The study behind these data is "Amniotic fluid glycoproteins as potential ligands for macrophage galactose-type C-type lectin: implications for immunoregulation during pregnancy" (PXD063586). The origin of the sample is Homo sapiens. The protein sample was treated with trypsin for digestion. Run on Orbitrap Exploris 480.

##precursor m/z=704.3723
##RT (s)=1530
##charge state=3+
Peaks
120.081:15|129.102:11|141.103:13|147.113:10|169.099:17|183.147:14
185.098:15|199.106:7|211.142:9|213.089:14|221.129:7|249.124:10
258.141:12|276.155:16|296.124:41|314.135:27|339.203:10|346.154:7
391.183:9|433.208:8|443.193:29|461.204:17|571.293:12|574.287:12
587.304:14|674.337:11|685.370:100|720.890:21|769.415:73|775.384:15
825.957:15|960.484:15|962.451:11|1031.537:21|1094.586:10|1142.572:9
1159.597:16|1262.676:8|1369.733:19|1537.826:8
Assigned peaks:
  685.37 y12 2+
  769.42 y14 2+
  296.12 b3-H2O
  443.19 b4-H2O
  314.14 b3
  1031.54 y9
  720.89 y13 2+
  1369.73 y12
  461.20 b4
  169.10 int(PA)
  276.16 y2
  1159.60 y10
  775.38 y7
  825.96 y15 2+
  120.08 immonium F
  213.09 b2
  587.30 y5
  141.10 int(PA-CO)
  574.29 b5
  571.29 y10-H2O 2+
  129.10 y1-H2O
  674.34 y6
  339.20 int(PIQ)
  249.12 int(TF)
  147.11 y1
  1142.57 y10-NH3
  391.18 y3
  433.21 a4
  1537.83 y14
  221.13 int(TF-CO)
Shortlist:
1) DPTFIPAPIQAK(cam)TSPVDEK: 75%